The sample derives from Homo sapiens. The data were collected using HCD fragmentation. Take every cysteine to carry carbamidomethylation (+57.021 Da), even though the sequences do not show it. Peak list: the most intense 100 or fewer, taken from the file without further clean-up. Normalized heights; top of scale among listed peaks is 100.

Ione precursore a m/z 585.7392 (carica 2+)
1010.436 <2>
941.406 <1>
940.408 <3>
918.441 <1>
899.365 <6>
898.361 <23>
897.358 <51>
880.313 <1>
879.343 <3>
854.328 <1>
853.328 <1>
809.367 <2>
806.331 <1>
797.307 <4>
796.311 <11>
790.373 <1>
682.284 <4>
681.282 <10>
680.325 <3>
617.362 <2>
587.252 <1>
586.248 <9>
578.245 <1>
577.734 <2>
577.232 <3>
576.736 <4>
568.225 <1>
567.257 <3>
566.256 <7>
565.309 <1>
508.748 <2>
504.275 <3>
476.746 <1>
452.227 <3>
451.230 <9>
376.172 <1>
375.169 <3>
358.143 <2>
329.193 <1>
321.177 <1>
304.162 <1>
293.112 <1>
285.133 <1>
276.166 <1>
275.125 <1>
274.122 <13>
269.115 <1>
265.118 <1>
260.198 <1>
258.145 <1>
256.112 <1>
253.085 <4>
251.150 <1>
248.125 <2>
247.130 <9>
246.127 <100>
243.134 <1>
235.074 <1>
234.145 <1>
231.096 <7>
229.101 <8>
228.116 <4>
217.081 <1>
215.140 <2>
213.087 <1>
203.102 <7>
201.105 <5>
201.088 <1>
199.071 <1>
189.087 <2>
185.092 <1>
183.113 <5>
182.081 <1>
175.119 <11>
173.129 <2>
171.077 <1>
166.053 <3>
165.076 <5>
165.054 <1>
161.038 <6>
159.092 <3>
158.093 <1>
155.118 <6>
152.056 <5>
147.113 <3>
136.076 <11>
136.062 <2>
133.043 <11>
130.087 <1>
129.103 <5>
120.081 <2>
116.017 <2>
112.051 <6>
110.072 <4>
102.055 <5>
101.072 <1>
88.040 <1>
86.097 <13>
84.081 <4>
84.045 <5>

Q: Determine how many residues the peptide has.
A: Number of residues: 9.

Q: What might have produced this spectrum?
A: CITDDDFER, very high, 99%

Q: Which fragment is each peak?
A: 84.045 (E-18 immonium), 86.097 (L/I immonium), 88.040 (D immonium), 102.055 (E immonium), 120.081 (F immonium), 133.043 (a1), 158.093 (y1-17), 175.119 (y1), 189.087 (int(TD-28)), 199.071 (int(TD-18)), 215.140 (int(IT)), 217.081 (int(TD)), 246.127 (a2), 247.130 (a2 isotope), 256.112 (b2-18), 274.122 (b2), 275.125 (b2 isotope), 304.162 (y2), 375.169 (b3), 376.172 (b3 isotope), 451.230 (y3), 566.256 (y4), 567.257 (y4 isotope), 576.736 (parent-18^2), 681.282 (y5), 682.284 (y5 isotope), 796.311 (y6), 879.343 (y7-18), 897.358 (y7), 898.361 (y7 isotope), 899.365 (y7 2nd isotope), 1010.436 (y8)

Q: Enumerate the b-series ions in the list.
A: b2 and b3.

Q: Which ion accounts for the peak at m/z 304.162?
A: The ion observed at m/z 304.162 is y2. It represents the last 2 residues (ER), charge 1+.